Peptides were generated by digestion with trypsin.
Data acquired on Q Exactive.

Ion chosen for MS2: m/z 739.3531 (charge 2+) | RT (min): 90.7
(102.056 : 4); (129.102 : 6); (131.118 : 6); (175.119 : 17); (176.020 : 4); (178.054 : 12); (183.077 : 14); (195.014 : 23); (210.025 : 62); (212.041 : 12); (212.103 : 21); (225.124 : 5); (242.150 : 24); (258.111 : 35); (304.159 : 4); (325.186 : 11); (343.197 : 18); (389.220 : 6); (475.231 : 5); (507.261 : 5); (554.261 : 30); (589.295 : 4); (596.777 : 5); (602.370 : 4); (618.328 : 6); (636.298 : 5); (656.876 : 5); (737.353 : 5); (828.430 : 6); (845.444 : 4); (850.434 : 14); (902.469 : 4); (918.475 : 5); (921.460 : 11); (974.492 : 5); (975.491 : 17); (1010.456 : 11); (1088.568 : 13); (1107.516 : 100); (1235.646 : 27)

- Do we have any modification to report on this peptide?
  Yes. On the peptide: carbamidomethylation on C6.

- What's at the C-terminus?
  Lysine (K)

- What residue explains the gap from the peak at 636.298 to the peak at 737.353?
  The peaks are 101.055 apart, matching threonine (T) with residue mass 101.048.

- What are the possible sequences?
  * EAGLPC(cam)LTEASMAK [0.99]

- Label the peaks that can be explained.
  - y5, 507.261
- y6, 636.298
- y7, 737.353
- y8, 850.434
- y9, 1010.456
- y10, 1107.516
- y10^2+, 554.261
- b3, 258.111
- y1-H2O, 129.102
- b2-H2O, 183.077
- a1, 102.056
- internal AGL, 242.150

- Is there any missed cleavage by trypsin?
  No missed cleavages.

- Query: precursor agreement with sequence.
  The mass error is -2.4 ppm, as the calculated m/z is 739.3549.

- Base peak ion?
  The ion observed at m/z 1107.516 is y10. It represents the last 10 residues (PCLTEASMAK), charge 1+.

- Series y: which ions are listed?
  y5, y6, y7, y8, y9 and y10.